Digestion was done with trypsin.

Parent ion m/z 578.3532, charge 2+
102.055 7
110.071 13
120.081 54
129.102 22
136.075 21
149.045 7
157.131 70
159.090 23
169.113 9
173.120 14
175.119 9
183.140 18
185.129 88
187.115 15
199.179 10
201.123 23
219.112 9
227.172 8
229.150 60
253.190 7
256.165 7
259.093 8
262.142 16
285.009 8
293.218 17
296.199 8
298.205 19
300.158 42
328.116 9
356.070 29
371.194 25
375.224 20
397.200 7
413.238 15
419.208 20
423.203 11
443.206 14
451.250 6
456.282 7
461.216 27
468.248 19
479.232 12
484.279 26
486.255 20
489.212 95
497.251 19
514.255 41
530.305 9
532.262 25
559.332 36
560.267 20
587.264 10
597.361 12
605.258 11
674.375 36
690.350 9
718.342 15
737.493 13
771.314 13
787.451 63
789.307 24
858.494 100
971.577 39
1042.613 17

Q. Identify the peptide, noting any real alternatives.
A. LAIALDALIDK - very strong, 99%

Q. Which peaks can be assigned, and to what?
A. {"y1-H2O": 129.102, "a2": 157.131, "b2": 185.129, "int. AIA": 256.165, "y2": 262.142, "int. ALD": 300.158, "int. ALDA": 371.194, "y3": 375.224, "int. IALD": 413.238, "b6": 597.361, "y6": 674.375, "y7": 787.451, "y8": 858.494, "y9": 971.577, "y10": 1042.613}

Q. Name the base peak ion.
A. It is y8 at m/z 858.494: the last 8 residues (ALDALIDK), charge 1+.

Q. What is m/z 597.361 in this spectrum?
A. You are looking at b6 at m/z 597.361, which corresponds to the first 6 residues (LAIALD), charge 1+.